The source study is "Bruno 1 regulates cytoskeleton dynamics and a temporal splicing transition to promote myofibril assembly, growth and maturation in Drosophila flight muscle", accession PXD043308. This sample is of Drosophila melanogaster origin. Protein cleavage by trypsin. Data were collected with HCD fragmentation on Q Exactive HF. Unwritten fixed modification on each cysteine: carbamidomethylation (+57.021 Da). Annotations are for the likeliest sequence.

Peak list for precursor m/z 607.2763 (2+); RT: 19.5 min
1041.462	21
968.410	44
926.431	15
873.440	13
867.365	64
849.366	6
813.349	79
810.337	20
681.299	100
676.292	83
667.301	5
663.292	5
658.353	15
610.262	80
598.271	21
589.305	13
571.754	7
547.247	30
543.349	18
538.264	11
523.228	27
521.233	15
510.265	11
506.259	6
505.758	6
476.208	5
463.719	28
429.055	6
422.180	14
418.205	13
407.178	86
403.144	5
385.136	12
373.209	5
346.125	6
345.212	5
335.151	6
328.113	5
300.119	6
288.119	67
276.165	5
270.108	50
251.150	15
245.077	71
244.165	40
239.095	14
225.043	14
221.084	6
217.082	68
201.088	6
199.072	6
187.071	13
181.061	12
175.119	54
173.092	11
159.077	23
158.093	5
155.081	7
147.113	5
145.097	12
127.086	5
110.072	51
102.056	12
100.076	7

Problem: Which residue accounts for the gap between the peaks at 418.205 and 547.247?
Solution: Between the peaks lies a gap of 129.042, matching glutamate (E), for which the residue mass is 129.043.

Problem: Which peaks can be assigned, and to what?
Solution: 175.119 [y1+], 418.205 [y3+], 547.247 [y4+], 676.292 [y5+], 813.349 [y6+], 407.178 [y6++], 926.431 [y7+], 463.719 [y7++], 1041.462 [y8+], 521.233 [y8++], 571.754 [y9++], 173.092 [b2+], 288.119 [b3+], 538.264 [b5+], 667.301 [b6+], 158.093 [y1-NH3+], 155.081 [b2-H2O+], 270.108 [b3-H2O+], 145.097 [a2+], 510.265 [a5+], 598.271 [prec-H2O++], 199.072 [internal TD-H2O], 217.082 [internal TD], 251.150 [internal LH], 102.056 [imm(E)], 110.072 [imm(H)]

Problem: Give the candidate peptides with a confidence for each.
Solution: ATDLHEEQDR, probability 0.99
Probably co-isolated: DETGEASTSCR (2+, m/z 606.74): 245.077 [b2+], 335.151 [y2+], 346.125 [b3+], 403.144 [b4+], 422.180 [y3+], 523.228 [y4+], 610.262 [y5+], 681.299 [y6+], 810.337 [y7+], 867.365 [y8+], 968.410 [y9+]